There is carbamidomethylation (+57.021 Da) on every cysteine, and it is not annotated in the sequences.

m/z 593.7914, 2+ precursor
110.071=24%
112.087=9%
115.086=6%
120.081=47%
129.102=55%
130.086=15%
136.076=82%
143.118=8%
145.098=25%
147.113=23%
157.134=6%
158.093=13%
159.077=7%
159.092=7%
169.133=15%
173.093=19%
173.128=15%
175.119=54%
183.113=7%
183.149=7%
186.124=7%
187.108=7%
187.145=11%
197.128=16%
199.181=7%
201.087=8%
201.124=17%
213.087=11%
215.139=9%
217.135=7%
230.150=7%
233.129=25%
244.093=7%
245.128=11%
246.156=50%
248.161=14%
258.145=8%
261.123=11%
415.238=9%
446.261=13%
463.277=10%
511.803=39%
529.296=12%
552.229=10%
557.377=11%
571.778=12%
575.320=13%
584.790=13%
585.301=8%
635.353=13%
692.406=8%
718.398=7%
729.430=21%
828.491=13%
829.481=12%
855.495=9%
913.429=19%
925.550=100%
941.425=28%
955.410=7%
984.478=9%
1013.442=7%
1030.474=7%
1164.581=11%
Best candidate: LTAEDLFEAR, carrying a sodium ion in place of a proton (+21.982 Da) at an undetermined site (speculative)
Precursor neutral mass: 1185.568 Da
Assignments: 112.087: immonium R-NH3, 120.081: immonium F, 158.093: y1-NH3, 175.119: y1, 187.145: a2, 197.128: b2-H2O, 215.139: b2, 246.156: y2, 552.229: b5, 584.790: precursor-H2O²⁺, 635.353: y5, 913.429: a8, 941.425: b8, 955.410: y8-NH3

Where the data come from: Origin (species): Homo sapiens. The study asks how the expression level of the dominant keratin 14 R125P mutation, which causes epidermolysis bullosa simplex, reshapes the adhesome and matrisome. Integrin adhesion complexes were isolated from isogenic human keratinocyte lines expressing defined ratios of wild-type and mutant K14 and quantified by label-free spectral-count proteomics. The sample: material: integrin adhesion complexes from keratinocytes; time: 72 h culture; extract: DTBP-crosslinked integrin adhesion complex isolation, in-gel trypsin digestion. Protein digestion was performed with trypsin. Which instrument? Q Exactive HF.